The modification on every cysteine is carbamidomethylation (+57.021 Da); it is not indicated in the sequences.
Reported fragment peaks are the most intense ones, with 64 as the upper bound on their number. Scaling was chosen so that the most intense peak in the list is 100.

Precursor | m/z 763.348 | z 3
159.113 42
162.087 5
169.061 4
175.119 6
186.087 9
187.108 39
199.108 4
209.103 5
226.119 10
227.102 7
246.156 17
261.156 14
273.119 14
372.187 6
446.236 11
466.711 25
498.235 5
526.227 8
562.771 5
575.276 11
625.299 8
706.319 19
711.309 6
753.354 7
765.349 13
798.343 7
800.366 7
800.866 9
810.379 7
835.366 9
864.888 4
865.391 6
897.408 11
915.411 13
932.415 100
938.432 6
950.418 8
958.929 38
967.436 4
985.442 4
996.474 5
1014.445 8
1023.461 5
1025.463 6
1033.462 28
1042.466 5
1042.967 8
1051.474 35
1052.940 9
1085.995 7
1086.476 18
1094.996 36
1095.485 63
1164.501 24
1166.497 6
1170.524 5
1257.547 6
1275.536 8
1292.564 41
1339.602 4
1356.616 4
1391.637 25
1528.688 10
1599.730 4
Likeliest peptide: VSGQSTEAHVQMTPEMEAEAR (confidence 99%)
Elemental formula: C92H150N28O36S2; Theoretical neutral mass: 2287.0209 Da; Intensity explained: 73%; Cleavages seen: 17 of 20; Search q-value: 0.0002; Precursor neutral mass: 2287.022 Da
Fragment ions:
mz,ion
159.113,a2
175.119,y1
186.087,GQ internal
187.108,b2
199.108,TP internal
209.103,AH internal
226.119,b3-H2O
227.102,PE internal
246.156,y2
273.119,SGQ internal
372.187,b4
446.236,y4
466.711,y8^2+
562.771,b11^2+
575.276,y5
706.319,y6
800.366,y14^2+
800.866,y14^2+ isotope
835.366,y7
864.888,y15^2+
865.391,y15^2+ isotope
897.408,b9
915.411,y16^2+
932.415,y8
950.418,y17-NH3^2+
958.929,y17^2+
996.474,b10
1014.445,y18-NH3^2+
1033.462,y9
1042.466,y19-H2O^2+
1042.967,y19-H2O^2+ isotope
1051.474,y19^2+
1086.476,y20-NH3^2+
1164.501,y10
1275.536,y11-NH3
1292.564,y11
1339.602,b13-NH3
1356.616,b13
1391.637,y12
1528.688,y13
1599.730,y14

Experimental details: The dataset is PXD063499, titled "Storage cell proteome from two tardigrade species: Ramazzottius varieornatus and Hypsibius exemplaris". The study's record names Ramazzottius varieornatus and Hypsibius exemplaris. Two tardigrade species with different desiccation tolerance were compared by proteomics of their isolated storage cells, aiming to identify protein differences that could explain the tolerance disparity. Storage cells were isolated from starved adult animals of each species. Sample details: material: storage cells; treatment: starved 48 h. Proteins were digested with trypsin. MS instrument: Orbitrap Exploris 480 | fragmentation: HCD.